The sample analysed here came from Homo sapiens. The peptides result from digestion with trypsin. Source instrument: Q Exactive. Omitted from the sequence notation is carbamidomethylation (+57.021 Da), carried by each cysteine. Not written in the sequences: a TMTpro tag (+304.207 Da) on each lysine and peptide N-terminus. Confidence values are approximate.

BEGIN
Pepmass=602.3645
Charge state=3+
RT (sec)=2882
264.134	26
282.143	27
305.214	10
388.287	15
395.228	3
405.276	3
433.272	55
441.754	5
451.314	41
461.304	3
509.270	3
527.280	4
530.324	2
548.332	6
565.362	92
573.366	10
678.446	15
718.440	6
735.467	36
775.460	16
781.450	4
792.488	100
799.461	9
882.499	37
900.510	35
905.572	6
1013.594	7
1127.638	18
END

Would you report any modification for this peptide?
No, none to report.

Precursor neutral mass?
Applying (m/z − 1.00728) × 3 yields 1804.072 Da.

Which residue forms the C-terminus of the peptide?
Lysine (K)

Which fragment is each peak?
451.31 y1 | 565.36 y2 | 678.45 y3 | 735.47 y4 | 792.49 y5 | 905.57 y6 | 433.27 b1 | 530.32 b2 | 799.46 b5 | 900.51 b6 | 1013.59 b7 | 1127.64 b9 | 548.33 y2-NH3 | 718.44 y4-NH3 | 775.46 y5-NH3 | 781.45 b5-H2O | 882.50 b6-H2O | 405.28 a1 | 573.37 a3 | 527.28 int PTTIGG | 305.21 intact tag

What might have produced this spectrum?
QPAPTTIGGLNK - 99%

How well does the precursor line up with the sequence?
We calculate m/z 602.3641, so the error is +0.7 ppm.